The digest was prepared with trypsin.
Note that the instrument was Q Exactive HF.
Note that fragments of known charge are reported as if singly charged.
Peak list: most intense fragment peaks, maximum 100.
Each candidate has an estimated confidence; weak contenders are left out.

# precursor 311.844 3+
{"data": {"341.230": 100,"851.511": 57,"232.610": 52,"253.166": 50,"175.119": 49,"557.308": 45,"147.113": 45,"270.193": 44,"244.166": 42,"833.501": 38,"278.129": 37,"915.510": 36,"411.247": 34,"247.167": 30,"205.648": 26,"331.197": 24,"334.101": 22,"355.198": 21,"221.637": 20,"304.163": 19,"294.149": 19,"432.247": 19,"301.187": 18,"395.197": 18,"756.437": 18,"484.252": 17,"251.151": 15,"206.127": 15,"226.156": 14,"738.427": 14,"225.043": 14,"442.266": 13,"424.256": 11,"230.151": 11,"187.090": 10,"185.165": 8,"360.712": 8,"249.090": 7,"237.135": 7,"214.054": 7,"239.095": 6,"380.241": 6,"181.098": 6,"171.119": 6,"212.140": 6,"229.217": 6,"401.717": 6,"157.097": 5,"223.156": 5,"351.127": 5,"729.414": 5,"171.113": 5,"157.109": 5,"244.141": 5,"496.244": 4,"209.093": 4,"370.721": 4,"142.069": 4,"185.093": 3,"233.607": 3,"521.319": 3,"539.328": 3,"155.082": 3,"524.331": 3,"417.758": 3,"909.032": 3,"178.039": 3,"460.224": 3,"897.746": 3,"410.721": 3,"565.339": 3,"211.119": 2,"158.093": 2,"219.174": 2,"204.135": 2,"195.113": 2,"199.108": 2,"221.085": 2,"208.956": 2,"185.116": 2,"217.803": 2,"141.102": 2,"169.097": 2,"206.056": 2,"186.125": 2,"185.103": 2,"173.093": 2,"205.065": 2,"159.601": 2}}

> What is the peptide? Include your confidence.
IRAPTTM[Oxidation]K, almost certain, 99%

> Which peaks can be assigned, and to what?
147.113 is y1; 294.149 is y2; 395.197 is y3; 496.244 is y4; 410.721 is y7^2; 270.193 is b2; 341.230 is b3; 171.119 is b3^2; 539.328 is b5; 230.151 is y2-64; 331.197 is y3-64; 432.247 is y4-64; 756.437 is y7-64; 401.717 is y7-18^2; 253.166 is b2-17; 521.319 is b5-18

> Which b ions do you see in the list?
b2, b3 and b5.

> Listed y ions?
y1, y2, y3, y4 and y7.

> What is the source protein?
Signal recognition particle receptor subunit alpha (Srpra, Q9DBG7), residues 130 to 137.

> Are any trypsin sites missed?
The peptide has 1, after R2.